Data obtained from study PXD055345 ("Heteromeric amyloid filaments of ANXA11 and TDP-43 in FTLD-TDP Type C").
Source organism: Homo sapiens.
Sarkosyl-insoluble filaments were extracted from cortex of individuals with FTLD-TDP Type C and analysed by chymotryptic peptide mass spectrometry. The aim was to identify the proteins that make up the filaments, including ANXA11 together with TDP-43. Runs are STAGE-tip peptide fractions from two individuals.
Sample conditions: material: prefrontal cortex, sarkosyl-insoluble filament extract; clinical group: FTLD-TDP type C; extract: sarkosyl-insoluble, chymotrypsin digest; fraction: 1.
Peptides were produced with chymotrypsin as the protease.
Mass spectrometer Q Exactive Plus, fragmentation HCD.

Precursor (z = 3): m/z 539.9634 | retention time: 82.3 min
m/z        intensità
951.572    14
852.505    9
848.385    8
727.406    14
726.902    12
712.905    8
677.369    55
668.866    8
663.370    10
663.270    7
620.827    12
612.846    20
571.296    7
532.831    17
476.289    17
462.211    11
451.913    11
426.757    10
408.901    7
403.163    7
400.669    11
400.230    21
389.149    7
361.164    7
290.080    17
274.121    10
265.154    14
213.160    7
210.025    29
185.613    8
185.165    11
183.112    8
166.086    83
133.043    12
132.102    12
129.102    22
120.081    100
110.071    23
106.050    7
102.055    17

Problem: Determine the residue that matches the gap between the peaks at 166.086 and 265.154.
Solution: The gap equals 99.068 and corresponds to valine (V), which has a residue mass of 99.068.

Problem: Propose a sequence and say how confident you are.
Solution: RKDPNKLVLC(cam)EVF
Confidence: firm

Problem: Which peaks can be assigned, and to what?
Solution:
- imm F, 120.081
- y1, 166.086
- b11^2, 677.369
- b3, 400.230
- b10^2, 612.846
- internal-C(cam)E, 290.080
- imm E, 102.055
- b9^2, 532.831
- b8^2, 476.289
- b8, 951.572
- b12^2 iso1, 727.406
- y2, 265.154
- b12^2, 726.902
- imm C(cam), 133.043
- internal-LV-CO, 185.165
- b7^2, 426.757
- internal-LC(cam), 274.121
- b7, 852.505
- internal-LV, 213.160
- internal-LC(cam)E, 403.163
- internal-C(cam)EV, 389.149

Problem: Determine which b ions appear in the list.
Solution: b3, b7, b8, b9, b10, b11 and b12.

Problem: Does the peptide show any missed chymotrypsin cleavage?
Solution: Cleavage was missed after L7 and L9, for a total of 2.

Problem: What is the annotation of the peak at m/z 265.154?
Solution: The signal at m/z 265.154 corresponds to y2, namely the last 2 residues (VF), charge 1+.

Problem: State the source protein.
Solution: Glutamine synthetase (GLUL, P15104), residues 90 to 102.